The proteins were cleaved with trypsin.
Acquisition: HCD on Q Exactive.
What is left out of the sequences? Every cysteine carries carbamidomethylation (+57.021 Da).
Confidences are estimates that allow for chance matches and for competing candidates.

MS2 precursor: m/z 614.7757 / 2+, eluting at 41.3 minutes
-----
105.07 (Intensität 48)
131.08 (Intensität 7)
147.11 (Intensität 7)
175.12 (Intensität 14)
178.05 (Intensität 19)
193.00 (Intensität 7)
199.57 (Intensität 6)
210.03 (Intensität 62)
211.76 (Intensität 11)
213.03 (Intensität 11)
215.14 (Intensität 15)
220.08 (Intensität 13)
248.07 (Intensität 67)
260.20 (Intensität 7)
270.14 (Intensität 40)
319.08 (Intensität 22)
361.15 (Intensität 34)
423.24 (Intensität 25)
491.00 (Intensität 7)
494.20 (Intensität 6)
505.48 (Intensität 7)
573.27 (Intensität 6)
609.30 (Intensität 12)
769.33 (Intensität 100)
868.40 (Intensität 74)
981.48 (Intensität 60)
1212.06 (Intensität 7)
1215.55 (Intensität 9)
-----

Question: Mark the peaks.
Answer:
y1	175.12
a2	220.08
b2	248.07
b3	361.15
y3	423.24
y5	609.30
y6	769.33
y7	868.40
y8	981.48

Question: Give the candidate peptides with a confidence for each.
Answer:
1. SCLVCADTFR (0.99)

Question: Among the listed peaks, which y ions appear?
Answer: y1, y3, y5, y6, y7 and y8.

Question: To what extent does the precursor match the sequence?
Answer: Calculated m/z: 614.7761; error: -0.6 ppm.

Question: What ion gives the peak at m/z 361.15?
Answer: The m/z 361.15 peak is b3, meaning the first 3 residues (SCL), charge 1+.